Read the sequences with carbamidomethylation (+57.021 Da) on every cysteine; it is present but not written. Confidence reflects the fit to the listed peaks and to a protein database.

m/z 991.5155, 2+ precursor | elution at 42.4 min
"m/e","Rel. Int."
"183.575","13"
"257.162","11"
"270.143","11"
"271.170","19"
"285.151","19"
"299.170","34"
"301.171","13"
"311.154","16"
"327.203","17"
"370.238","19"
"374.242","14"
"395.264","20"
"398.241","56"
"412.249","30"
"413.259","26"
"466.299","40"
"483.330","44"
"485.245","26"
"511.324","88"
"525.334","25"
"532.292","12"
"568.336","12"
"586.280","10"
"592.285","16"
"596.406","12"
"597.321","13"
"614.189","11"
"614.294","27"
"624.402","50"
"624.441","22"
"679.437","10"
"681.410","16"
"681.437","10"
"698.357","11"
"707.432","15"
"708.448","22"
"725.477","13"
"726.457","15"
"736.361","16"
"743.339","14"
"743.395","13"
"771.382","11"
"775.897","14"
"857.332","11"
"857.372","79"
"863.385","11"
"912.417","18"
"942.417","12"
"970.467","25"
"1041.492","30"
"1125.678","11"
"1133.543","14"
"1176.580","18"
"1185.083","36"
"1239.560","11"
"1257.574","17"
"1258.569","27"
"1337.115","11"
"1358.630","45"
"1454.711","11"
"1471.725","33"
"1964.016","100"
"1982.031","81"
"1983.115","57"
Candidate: VLGGAILTSEAINEEFYR
How sure: secure, 99%
Mods: none
Elemental formula: C89H140N22O29
Matched intensity: 45%
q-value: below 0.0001
Protein: O-succinylhomoserine sulfhydrylase (metZ, A0A0H3C9I9)
Location: 218-235
Protein's organism: Caulobacter vibrioides
Neutral mass: 1981.016 Da
Residues whose order the peaks leave open: V1-G4, S9-E10, F16-R18
Explained peaks: {"b(6)": 511.324, "precursor": 1982.031, "y(6)": 857.372, "b(5)": 398.241, "b(7)": 624.402, "y(11)": 1358.630, "a(6)": 483.330, "int. AIN": 299.170, "y(12)": 1471.725, "y(8)": 1041.492, "y(4)": 614.294, "y(3)": 485.245, "y(7)": 970.467, "b(4)": 327.203, "y(10)": 1257.574, "y(12)^2+": 736.361, "b(8)-H2O": 707.432, "y(5)": 743.339, "y(10)-H2O": 1239.560}

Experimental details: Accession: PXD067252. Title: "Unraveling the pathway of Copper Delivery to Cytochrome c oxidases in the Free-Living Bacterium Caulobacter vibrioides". Taxonomy: Caulobacter vibrioides NA1000. Recorded for this sample: strain: NA1000; material: whole cells. Enzymatic digestion was performed using trypsin. These spectra were measured on timsTOF Pro.